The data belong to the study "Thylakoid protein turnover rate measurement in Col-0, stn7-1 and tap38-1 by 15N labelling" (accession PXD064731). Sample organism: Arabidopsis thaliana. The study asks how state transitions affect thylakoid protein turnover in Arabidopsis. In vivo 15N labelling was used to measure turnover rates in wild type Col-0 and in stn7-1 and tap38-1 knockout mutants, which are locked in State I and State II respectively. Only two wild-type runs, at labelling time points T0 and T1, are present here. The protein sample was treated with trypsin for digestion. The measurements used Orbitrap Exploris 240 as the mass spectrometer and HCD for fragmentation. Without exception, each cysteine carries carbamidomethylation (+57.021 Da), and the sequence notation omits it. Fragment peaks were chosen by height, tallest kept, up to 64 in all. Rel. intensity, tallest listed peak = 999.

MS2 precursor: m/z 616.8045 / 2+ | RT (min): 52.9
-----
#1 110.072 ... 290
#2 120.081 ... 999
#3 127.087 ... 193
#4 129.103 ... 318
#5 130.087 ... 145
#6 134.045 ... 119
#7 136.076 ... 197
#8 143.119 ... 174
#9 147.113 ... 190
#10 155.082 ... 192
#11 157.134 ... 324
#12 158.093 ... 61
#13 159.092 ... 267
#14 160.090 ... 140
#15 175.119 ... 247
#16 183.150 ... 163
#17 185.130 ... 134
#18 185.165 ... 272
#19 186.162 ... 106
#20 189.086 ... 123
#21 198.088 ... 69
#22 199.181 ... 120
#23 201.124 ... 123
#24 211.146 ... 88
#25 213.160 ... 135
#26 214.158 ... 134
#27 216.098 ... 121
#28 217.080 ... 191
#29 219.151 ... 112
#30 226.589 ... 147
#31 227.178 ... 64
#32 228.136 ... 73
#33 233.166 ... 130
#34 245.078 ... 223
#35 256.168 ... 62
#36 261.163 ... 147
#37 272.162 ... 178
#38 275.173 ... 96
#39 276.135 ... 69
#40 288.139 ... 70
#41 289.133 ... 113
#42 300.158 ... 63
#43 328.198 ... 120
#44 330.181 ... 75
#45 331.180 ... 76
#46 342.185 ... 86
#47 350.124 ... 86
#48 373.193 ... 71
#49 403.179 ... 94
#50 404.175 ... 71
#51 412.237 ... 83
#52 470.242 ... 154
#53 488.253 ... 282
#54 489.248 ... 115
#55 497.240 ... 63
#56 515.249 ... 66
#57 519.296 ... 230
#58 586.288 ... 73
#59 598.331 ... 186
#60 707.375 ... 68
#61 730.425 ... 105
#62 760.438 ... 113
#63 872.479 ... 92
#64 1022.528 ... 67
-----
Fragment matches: 134.05 y1+, 350.12 y3+, 185.13 b2+, 300.16 b3+, 515.25 b5+, 245.08 y2-H2O+, 497.24 b5-H2O+, 157.13 a2+, 272.16 a3+
First choice: ALDSQIAALSED (0.70)
Neutral mass: 1231.594 Da